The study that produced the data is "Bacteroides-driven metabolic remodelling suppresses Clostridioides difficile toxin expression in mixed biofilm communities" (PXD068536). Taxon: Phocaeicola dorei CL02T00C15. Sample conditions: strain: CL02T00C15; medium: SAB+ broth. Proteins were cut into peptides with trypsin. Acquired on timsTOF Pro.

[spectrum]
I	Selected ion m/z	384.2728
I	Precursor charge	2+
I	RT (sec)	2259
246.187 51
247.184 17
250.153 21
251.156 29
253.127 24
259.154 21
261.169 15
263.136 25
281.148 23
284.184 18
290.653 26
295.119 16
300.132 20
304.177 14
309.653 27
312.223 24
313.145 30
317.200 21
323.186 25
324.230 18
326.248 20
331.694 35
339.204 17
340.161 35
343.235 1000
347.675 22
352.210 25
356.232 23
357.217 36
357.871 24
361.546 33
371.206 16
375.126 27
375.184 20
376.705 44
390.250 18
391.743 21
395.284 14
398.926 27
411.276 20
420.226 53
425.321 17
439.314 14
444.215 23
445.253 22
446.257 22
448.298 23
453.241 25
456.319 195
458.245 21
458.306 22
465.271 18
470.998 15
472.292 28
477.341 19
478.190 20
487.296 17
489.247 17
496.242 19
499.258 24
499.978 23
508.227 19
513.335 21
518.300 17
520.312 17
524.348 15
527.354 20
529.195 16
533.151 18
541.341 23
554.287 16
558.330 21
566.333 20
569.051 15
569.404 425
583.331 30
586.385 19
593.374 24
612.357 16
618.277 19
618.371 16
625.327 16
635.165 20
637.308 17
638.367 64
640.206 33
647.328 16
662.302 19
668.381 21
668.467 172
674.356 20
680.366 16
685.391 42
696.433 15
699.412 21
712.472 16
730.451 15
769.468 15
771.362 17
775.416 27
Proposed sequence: VVIIPVK
Estimated confidence: moderate
Runners-up: VVLIPVK [very low]
Leucine and isoleucine cannot be told apart here.
Interpreted peaks for the first candidate: 343.24 (y3), 456.32 (y4), 569.40 (y5), 668.47 (y6), 324.23 (IIP internal)